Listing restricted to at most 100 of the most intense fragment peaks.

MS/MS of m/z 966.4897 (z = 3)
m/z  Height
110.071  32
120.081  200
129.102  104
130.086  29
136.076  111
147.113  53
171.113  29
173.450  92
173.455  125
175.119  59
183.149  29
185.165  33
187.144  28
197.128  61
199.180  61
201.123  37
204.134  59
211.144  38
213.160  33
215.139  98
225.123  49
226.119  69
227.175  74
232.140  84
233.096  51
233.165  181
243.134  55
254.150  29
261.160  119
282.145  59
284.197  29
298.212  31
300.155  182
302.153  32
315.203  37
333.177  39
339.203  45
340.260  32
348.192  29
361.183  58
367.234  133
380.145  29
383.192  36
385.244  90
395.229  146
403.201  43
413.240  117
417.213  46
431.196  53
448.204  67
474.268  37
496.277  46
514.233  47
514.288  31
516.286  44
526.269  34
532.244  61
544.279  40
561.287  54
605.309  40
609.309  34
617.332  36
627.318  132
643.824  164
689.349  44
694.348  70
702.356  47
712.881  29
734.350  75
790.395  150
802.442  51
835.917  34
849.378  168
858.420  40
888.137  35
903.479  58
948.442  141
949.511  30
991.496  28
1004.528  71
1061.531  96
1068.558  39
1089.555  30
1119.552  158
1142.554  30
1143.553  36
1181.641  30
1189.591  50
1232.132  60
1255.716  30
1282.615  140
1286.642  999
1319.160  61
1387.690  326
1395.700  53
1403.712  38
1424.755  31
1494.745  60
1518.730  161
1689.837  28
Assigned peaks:
120.081: imm(F)
129.102: y1-H2O
130.086: y1-NH3
136.076: imm(Y)
147.113: y1
204.134: y2
233.165: a2
261.160: b2
333.177: y3
348.192: b3
380.145: YDT internal
417.213: b4-H2O
448.204: y4
561.287: y5
689.349: y6
702.356: b13++
790.395: y7
903.479: y8
1004.528: y9
1119.552: y10
1232.132: y22++
1282.615: y11
1319.160: y24++
1395.700: y12
1403.712: b13
Suggested sequence: FLSSPIIDKESGEVLYDTLTQLDEGK
Certainty: very likely, 90%
Calculated monoisotopic mass: 2896.4594 Da; Cleavages seen: 16 of 25; Neutral mass: 2896.447 Da; Residues whose order the peaks leave open: F1-L2, P5-E13

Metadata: Species listed for the study: Sulfurospirillum multivorans and Sulfurospirillum cavolei NBRC 109482. Experimental condition: material: cells; extract: crude extract, short SDS gel cleanup. The peptides come from proteins digested with trypsin. Instrument: Orbitrap Fusion; fragmentation: HCD.